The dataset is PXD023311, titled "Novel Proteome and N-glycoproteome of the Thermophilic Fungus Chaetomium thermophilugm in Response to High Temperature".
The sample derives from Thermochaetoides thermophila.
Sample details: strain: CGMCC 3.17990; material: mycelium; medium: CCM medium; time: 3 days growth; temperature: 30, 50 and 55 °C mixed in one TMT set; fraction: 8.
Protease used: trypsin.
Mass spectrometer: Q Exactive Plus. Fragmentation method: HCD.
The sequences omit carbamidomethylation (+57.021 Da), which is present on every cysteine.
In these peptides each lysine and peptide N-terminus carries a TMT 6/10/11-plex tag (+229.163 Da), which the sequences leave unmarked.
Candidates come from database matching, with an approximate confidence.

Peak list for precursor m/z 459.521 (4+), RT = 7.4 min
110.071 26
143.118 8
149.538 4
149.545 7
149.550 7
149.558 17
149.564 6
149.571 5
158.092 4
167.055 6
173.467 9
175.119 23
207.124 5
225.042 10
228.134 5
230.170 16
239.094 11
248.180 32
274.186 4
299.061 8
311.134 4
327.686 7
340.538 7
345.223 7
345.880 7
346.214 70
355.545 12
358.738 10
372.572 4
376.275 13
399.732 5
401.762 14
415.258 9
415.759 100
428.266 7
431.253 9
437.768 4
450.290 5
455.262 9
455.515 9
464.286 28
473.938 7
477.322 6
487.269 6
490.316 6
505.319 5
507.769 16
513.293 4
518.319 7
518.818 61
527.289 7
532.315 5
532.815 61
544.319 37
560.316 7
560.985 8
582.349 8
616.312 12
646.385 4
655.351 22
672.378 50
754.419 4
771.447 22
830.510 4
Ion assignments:
175.119 y1
274.186 y2
345.223 y3
544.319 y5
672.378 y6
771.447 y7
358.738 b2(2+)
830.510 b3
415.759 b3(2+)
464.286 b4(2+)
532.815 b5(2+)
355.545 b5(3+)
582.349 b6(2+)
646.385 b7(2+)
431.253 b7(3+)
473.938 b8(3+)
158.092 y1-NH3
527.289 y5-NH3
655.351 y6-NH3
754.419 y7-NH3
455.262 precursor-NH3(4+)
228.134 internal VQ
110.071 H immonium
230.170 whole tag
455.515 precursor-NH3(4+)+i
Best candidate: EKNPHVQQAAVR
Confidence in the match: 99%
Theoretical neutral mass: 1834.0579 Da
Share of listed intensity explained: 53%
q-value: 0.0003
Source protein: MAGE domain-containing protein (CTHT_0012190, G0S134)
Position in protein: 226-237
Species: Chaetomium thermophilum
Observed mass: 1834.055 Da